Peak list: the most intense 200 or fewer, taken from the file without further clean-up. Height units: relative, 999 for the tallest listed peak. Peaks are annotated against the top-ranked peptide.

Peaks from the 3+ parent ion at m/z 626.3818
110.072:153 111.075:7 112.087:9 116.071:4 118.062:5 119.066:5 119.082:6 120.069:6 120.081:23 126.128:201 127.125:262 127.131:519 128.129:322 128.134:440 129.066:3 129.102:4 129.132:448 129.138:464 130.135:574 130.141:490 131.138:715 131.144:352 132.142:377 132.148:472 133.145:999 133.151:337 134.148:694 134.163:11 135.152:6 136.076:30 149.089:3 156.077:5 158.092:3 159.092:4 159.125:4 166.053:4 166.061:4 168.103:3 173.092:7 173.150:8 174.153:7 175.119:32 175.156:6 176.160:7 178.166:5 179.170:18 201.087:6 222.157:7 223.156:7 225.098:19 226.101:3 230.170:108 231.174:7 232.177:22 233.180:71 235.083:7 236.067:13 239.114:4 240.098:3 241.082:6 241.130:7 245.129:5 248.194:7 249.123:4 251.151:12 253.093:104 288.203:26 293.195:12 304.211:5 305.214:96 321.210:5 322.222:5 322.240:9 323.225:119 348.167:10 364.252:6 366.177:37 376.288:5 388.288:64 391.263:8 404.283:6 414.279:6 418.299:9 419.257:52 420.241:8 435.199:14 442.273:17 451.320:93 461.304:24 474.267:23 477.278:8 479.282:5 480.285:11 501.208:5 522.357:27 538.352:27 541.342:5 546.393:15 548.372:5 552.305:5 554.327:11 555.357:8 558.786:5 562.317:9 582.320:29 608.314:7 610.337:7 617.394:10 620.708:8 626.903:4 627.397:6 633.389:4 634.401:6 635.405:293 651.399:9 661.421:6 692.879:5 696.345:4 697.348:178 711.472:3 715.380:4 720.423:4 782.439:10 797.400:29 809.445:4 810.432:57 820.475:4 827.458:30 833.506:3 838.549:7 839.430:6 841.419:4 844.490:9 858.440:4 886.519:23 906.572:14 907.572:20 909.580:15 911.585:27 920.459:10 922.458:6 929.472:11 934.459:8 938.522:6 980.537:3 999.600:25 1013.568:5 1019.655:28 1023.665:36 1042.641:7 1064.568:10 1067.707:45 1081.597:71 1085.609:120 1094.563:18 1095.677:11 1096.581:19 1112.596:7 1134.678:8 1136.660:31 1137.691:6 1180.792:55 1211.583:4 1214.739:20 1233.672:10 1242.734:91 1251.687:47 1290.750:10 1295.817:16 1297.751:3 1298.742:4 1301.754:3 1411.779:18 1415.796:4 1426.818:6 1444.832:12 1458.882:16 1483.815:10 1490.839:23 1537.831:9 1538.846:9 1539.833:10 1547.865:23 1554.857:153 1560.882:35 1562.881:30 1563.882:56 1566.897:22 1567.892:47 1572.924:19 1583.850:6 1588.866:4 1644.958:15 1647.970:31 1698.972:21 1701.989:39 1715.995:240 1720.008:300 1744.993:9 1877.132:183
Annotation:
* 451.320 = y1 +K[TMTpro]
* 538.352 = y2 +S
* 635.405 = y3 +P
* 1067.707 = y4 +K[TMTpro]
* 1180.792 = y5 +I
* 1295.817 = y6 +D
* 1458.882 = y7 +Y
* 419.257 = b1 +[TMTpro]-N
* 582.320 = b2 +Y
* 697.348 = b3 +D
* 810.432 = b4 +I
* 1242.734 = b5 +K[TMTpro]
* 1426.818 = b7 +PS
* 617.394 = y3-H2O
* 391.263 = a1
* 554.327 = a2
* 782.439 = a4
* 1214.739 = a5
* 620.708 = p-NH3+++
* 1877.132 = p
* 661.421 = internal DIK[TMTpro]
* 136.076 = Imm-Y
* 305.214 = whole tag
* 126.128 = reporter ion
* 127.125 = reporter ion
* 127.131 = reporter ion
* 128.129 = reporter ion
* 128.134 = reporter ion
* 129.132 = reporter ion
* 129.138 = reporter ion
* 130.135 = reporter ion
* 130.141 = reporter ion
* 131.138 = reporter ion
* 131.144 = reporter ion
* 132.142 = reporter ion
* 132.148 = reporter ion
* 133.145 = reporter ion
* 133.151 = reporter ion
* 134.148 = reporter ion
* 135.152 = reporter ion
Sequence: [TMTpro]-NYDIK[TMTpro]PSK[TMTpro] (high, 99%)
Molecular formula: C67[13C]21H144N14[15N]6O23
Calculated monoisotopic mass: 1876.1240 Da
Share of listed intensity explained: 74%
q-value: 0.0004
From protein: Carbonic anhydrase (LOC103054833, A0A9F5N4K4)
Protein's organism: Python bivittatus
Residues the ladder does not order: none

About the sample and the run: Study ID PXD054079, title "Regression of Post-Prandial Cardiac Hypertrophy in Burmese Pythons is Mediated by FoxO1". The sample material stems from Python bivittatus. Recorded for this sample: material: heart ventricle tissue; mixed: pooled feeding timepoints (TMT multiplex). The digestion used trypsin. The peptides were measured on Q Exactive HF-X. Fragments with a clear isotope pattern were recalculated as singly charged ions.